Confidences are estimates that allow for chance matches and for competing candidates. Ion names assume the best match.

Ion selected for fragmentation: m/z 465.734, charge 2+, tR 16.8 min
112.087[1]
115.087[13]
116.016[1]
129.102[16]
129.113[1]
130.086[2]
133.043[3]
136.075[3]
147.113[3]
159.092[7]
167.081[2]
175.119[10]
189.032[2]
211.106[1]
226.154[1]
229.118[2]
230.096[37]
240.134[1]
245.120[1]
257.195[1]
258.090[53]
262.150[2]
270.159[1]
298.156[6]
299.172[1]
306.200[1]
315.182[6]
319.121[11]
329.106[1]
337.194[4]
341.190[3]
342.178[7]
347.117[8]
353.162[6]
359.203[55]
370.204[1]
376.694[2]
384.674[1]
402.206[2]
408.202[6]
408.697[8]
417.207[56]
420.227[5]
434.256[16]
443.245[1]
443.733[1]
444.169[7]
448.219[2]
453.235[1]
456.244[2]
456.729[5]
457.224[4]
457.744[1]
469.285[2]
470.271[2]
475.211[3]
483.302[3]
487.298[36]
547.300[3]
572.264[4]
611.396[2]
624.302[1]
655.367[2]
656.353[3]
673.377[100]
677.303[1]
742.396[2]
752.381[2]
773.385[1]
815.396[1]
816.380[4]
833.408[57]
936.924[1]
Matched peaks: imm(R-NH3) 112.087, imm(R) 129.113, imm(C(cam)) 133.043, imm(W) 159.092, y(1) 175.119, int. KP 226.154, a(2) 230.096, b(2) 258.090, y(2) 262.150, int. WK 315.182, int. C[Carbamidomethyl]W-CO 319.121, y(5)^2+ 337.194, y(3)-H2O 341.190, y(3)-NH3 342.178, int. C[Carbamidomethyl]W 347.117, y(3) 359.203, y(6)-H2O^2+ 408.202, y(6)-NH3^2+ 408.697, y(6)^2+ 417.207, b(3) 444.169, precursor-H2O^2+ 456.729, precursor-NH3^2+ 457.224, y(4)-H2O 469.285, y(4)-NH3 470.271, int. C[Carbamidomethyl]WK 475.211, y(4) 487.298, b(4) 572.264, y(5)-H2O 655.367, y(5)-NH3 656.353, y(5) 673.377, y(6)-H2O 815.396, y(6)-NH3 816.380, y(6) 833.408
Assignment: PC[Carbamidomethyl]WKPSR (prob. 99%)
Formula: C41H63N13O10S | Precursor neutral mass: 929.453 Da | Order taken from the database: none

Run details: Recorded for this sample: run type: standard. Fragmentation was done with HCD. These are synthetic peptides, not a digest.